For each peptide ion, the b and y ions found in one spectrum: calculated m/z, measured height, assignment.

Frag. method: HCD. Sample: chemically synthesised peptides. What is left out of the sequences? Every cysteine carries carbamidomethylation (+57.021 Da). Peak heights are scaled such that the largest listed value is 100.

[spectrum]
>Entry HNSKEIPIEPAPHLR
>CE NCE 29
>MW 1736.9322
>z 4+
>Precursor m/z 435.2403
       m/z         RA Annotation
================================
    932.53         11         y8
    819.45         37         y7
    709.36         16         b6
    690.40        100         y6
    596.28         15         b5
    593.35          6         y5
    524.77         34       b9++
    522.31         76         y4
    515.30         20       y9++
    460.25         12       b8++
    425.26         16         y3
    403.71         12       b7++
    355.19         24       b6++
    345.71         30       y6++
    343.87         54      y9+++
    339.14          4         b3
    298.64         22       b5++
    288.20         14         y2
    261.66         35       y4++
    252.11         21         b2
    175.12         14         y1

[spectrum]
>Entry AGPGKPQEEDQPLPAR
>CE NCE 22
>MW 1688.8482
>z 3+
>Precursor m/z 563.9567
       m/z         RA Annotation
================================
   1137.52         10        b11
   1009.46          9        b10
    894.43          4         b9
    796.43          6         y7
    781.40         14      y14++
    765.39          8         b8
    732.88          4      y13++
    681.40          4         y6
    674.33          6      b13++
    640.32          7      y11++
    636.35          3         b7
    617.79          4      b12++
    569.26         52      b11++
    553.35        100         y5
    505.23         30      b10++
    456.29          3         y4
    447.72          5       b9++
    411.24          5         b5
    398.72          3       y7++
    383.20          4       b8++
    343.21         19         y3
    277.18         35       y5++
    226.12          3         b3
    129.07          7         b2

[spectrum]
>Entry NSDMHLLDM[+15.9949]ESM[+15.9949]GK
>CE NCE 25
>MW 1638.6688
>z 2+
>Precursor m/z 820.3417
       m/z         RA Annotation
================================
   1436.55          7        b12
   1323.57          8        y11
   1289.51         13        b11
   1202.48         33        b10
   1192.53         23        y10
   1073.44         16         b9
   1055.47         48         y9
    942.39         78         y8
    926.40         63         b8
    829.31         50         y7
    763.32         31      y13++
    719.80         68      y12++
    714.28         62         y6
    698.29        100         b6
    662.29         81      y11++
    596.77         34      y10++
    585.21         44         b5
    567.24         12         y5
    448.15          9         b4
    438.20         42         y4
    351.17         15         y3
    317.11         33         b3
    204.13         40         y2
    202.08         26         b2
    147.11          7         y1

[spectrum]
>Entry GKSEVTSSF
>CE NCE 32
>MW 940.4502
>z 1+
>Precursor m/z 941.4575
       m/z         RA Annotation
================================
    776.38         31         b8
    689.35         39         b7
    602.31         49         b6
    540.27         10         y5
    501.27        100         b5
    441.20         17         y4
    402.20         85         b4
    340.15         11         y3
    273.16         25         b3
    253.12         26         y2
    186.12         72         b2
    166.09         10         y1

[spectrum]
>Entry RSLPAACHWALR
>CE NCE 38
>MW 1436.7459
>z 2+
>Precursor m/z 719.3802
       m/z         RA Annotation
================================
   1281.65         28        y11
   1263.64         14        b11
   1194.62         12        y10
   1081.54         47         y9
    984.48         20         y8
    913.45          9         y7
    893.44         33         b8
    756.38         37         b7
    682.38         11         y5
    596.35         16         b6
    575.78         30      b10++
    545.32         11         y4
    541.27         22       y9++
    540.26         19       b9++
    447.22         33       b8++
    244.14         11         b2
    175.12        100         y1

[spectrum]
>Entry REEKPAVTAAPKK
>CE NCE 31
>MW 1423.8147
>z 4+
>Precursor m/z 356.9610
       m/z         RA Annotation
================================
    810.45          2         b7
    785.49          7         y8
    714.45          8         y7
    711.38          4         b6
    640.34          1         b5
    615.38         19         y6
    543.29         34         b4
    514.33         20         y5
    491.77         17       b9++
    456.25         14       b8++
    443.30         26         y4
    441.77          8       y9++
    426.91          1     b12+++
    415.19         36         b3
    405.73         35       b7++
    393.25          2       y8++
    384.21          2     b11+++
    372.26        100         y3
    357.73          2       y7++
    356.19         42       b6++
    320.67          8       b5++
    308.19          3       y6++
    304.50          1      b8+++
    294.85         16      y9+++
    286.15         19         b2
    275.21         25         y2
    257.67          1       y5++
    222.15          7       y4++
    186.63         24       y3++
    172.12          1      y5+++
    147.11         14         y1

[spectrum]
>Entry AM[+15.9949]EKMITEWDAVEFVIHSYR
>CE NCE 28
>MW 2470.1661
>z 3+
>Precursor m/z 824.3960
       m/z         RA Annotation
================================
   1335.67          8        y11
   1322.58          9        b11
   1220.64         16        y10
   1149.61         28         y9
   1127.05         15      y18++
   1050.54        100         y8
   1023.99          6      b17++
    998.49         25      y16++
    950.43         36         b8
    932.97         23      y15++
    921.49         75         y7
    876.42         22      y14++
    849.38          7      b14++
    821.39          7         b7
    775.85         19      b13++
    774.43         48         y6
    761.38         16      y12++
    720.34         30         b6
    675.36         71         y5
    661.79         53      b11++
    626.27         45      b10++
    610.82         17      y10++
    607.26          6         b5
    575.31         26       y9++
    562.27         66         y4
    525.77         31       y8++
    461.25         29       y7++
    425.21         42         y3
    387.72         15       y6++
    348.12          6         b3
    338.18         18         y2
    281.64          7       y4++
    219.08          8         b2
    175.12         18         y1

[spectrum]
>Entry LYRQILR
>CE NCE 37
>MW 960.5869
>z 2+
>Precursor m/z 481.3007
       m/z         RA Annotation
================================
    848.51          1         y6
    787.48         22         b6
    685.45          1         y5
    674.40         36         b5
    561.31         30         b4
    529.35         39         y4
    433.26         22         b3
    424.76         12       y6++
    401.29         14         y3
    343.23          9       y5++
    337.70          2       b5++
    288.20         12         y2
    281.16          5       b4++
    277.15          8         b2
    175.12        100         y1

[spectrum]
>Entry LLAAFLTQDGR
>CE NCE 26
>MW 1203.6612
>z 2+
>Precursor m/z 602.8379
       m/z         RA Annotation
================================
   1091.58          5        y10
    978.50        100         y9
    973.54          1         b9
    907.46         46         y8
    858.51          1         b8
    836.43         70         y7
    730.45          1         b7
    689.36         62         y6
    629.40          7         b6
    576.27         67         y5
    546.30          4      y10++
    516.32         20         b5
    489.75          6       y9++
    475.23         16         y4
    454.24          2       y8++
    418.72          8       y7++
    369.25         20         b4
    347.17          8         y3
    345.18          1       y6++
    298.21         49         b3
    288.64          1       y5++
    232.14         13         y2
    227.18         71         b2
    175.12          1         y1

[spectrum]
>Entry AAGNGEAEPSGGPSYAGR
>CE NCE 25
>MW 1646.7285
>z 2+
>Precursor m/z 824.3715
       m/z         RA Annotation
================================
   1416.60          3        b16
   1334.60          8        y14
   1277.58          4        y13
   1148.53         24        y12
   1077.50         16        y11
    998.42          3        b12
    948.45        100        y10
    851.40          4         y9
    764.37          6         y8
    753.33          8      y16++
    707.35          6         y7
    700.29         18         b8
    650.33          4         y6
    571.25          3         b7
    500.21          4         b6
    314.15          3         b4
    303.18          7         y3
    232.14          6         y2
    175.12          3         y1
    143.08          1         b2

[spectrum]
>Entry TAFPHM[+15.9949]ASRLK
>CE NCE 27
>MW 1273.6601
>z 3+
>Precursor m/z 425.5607
       m/z         RA Annotation
================================
    955.51          2         y8
    858.46          5         y7
    721.40         13         y6
    587.31         29      y10++
    574.37         11         y5
    564.78          1      b10++
    554.27          1         b5
    551.79         59       y9++
    503.33          3         y4
    478.26        100       y8++
    429.73         88       y7++
    416.30          1         y3
    361.20          2       y6++
    320.16          2         b3
    277.64          1       b5++
    260.20          1         y2
    173.09         33         b2
    147.11          1         y1

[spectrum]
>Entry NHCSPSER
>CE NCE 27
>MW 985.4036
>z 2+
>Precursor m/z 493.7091
       m/z         RA Annotation
================================
    735.31        100         y6
    575.28         35         y5
    499.17          2         b4
    488.25         14         y4
    436.69         59       y7++
    412.14         12         b3
    391.19          2         y3
    304.16          3         y2
    252.11         66         b2
    175.12         16         y1

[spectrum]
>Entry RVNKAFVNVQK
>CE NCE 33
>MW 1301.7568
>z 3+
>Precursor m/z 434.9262
       m/z         RA Annotation
================================
    929.53         24         b8
    815.49         14         b7
    805.46         10         y7
    734.42         54         y6
    716.42         22         b6
    587.35         69         y5
    569.35         44         b5
    514.80         12       b9++
    498.31        100         b4
    488.28         61         y4
    465.27         20       b8++
    408.25         18       b7++
    374.24         22         y3
    370.22         61         b3
    358.71         23       b6++
    285.18         67       b5++
    275.17         45         y2
    256.18         27         b2
    147.11         80         y1